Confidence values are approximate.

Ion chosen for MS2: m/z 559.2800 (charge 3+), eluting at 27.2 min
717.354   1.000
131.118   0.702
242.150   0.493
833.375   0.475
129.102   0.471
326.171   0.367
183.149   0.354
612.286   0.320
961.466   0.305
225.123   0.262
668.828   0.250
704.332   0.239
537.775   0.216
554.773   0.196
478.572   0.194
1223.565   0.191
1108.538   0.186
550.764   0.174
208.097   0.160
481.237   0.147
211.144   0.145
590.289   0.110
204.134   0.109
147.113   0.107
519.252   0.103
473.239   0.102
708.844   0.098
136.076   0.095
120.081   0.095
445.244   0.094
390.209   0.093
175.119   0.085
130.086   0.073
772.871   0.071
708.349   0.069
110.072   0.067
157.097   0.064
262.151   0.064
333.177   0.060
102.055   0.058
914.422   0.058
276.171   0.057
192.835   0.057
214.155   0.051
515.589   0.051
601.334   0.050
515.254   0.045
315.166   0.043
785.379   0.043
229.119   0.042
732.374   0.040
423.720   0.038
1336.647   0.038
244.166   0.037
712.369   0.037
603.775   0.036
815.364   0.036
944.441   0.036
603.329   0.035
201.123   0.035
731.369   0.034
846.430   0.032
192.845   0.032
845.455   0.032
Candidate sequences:
#1 LQPLDFKENAEQSR selected as M+1, probability 0.90
Mods: none
Chemical formula: C72H115N21O25
Share of listed intensity explained: 68%
Bonds covered: 12 of 13
From protein: Antithrombin-III (SERPINC1, P01008)
Position in protein: 202-215
Taxon: Homo sapiens
Order not shown by the fragments: L1-Q2
Peak identities: 175.119 = y1; 262.151 = y2; 390.209 = y3; 519.252 = y4; 590.289 = y5; 704.332 = y6; 833.375 = y7; 961.466 = y8; 481.237 = y8++; 1108.538 = y9; 554.773 = y9++; 1223.565 = y10; 612.286 = y10++; 1336.647 = y11; 668.828 = y11++; 717.354 = y12++; 478.572 = y12+++; 242.150 = b2; 815.364 = y7-H2O; 944.441 = y8-NH3; 603.775 = y10-NH3++; 708.349 = y12-H2O++; 708.844 = y12-NH3++; 772.871 = y13-NH3++; 225.123 = b2-NH3; 214.155 = a2; 183.149 = PL-CO internal; 201.123 = LD-CO internal; 211.144 = PL internal; 229.119 = LD internal; 276.171 = FK internal; 326.171 = PLD internal; 473.239 = PLDF internal; 601.334 = PLDFK internal; 102.055 = imm(E); 120.081 = imm(F)

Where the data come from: The specimen is from Homo sapiens. The protease used was trypsin. Fragmentation by HCD.